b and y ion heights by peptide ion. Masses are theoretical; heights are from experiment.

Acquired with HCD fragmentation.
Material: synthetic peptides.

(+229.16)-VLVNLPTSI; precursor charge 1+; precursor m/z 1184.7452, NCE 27
329.239 <0.09> (b1+)
417.234 <0.09> (y4+)
442.323 <0.15> (b2+)
530.318 <0.03> (y5+)
541.391 <0.27> (b3+)
655.434 <0.43> (b4+)
768.518 <1.00> (b5+)
856.514 <0.02> (y8+)
865.571 <0.02> (b6+)
966.619 <0.05> (b7+)
1053.651 <0.06> (b8+)

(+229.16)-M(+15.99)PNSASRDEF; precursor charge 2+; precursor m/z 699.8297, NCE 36
166.086 <0.06> (y1+)
377.206 <0.28> (b1+)
495.255 <0.02> (b7++)
511.731 <0.03> (y9++)
552.769 <0.05> (b8++)
566.257 <0.05> (y4+)
588.301 <0.03> (b3+)
617.290 <0.05> (b9++)
653.289 <0.06> (y5+)
675.333 <0.04> (b4+)
724.326 <0.08> (y6+)
746.370 <0.05> (b5+)
811.358 <0.09> (y7+)
833.402 <0.02> (b6+)
925.401 <0.07> (y8+)
1022.454 <1.00> (y9+)

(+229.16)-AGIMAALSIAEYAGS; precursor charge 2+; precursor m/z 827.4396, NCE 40
301.207 <0.12> (b1+)
358.229 <0.09> (b2+)
471.313 <0.22> (b3+)
602.353 <0.40> (b4+)
673.390 <0.72> (b5+)
744.428 <1.00> (b6+)
857.512 <0.27> (b7+)
944.544 <0.40> (b8+)
1057.628 <0.03> (b9+)
1128.665 <0.04> (b10+)
1257.707 <0.05> (b11+)

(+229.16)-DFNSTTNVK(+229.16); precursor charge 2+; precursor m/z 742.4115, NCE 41
345.197 <1.00> (b1+)
376.276 <0.70> (y1+)
475.344 <0.24> (y2+)
492.266 <0.26> (b2+)
589.387 <0.21> (y3+)
606.308 <0.37> (b3+)
690.435 <0.18> (y4+)
693.341 <0.25> (b4+)
791.482 <0.08> (y5+)
794.388 <0.17> (b5+)
878.514 <0.08> (y6+)
895.436 <0.13> (b6+)
1009.479 <0.26> (b7+)
1108.547 <0.08> (b8+)
1139.626 <0.07> (y8+)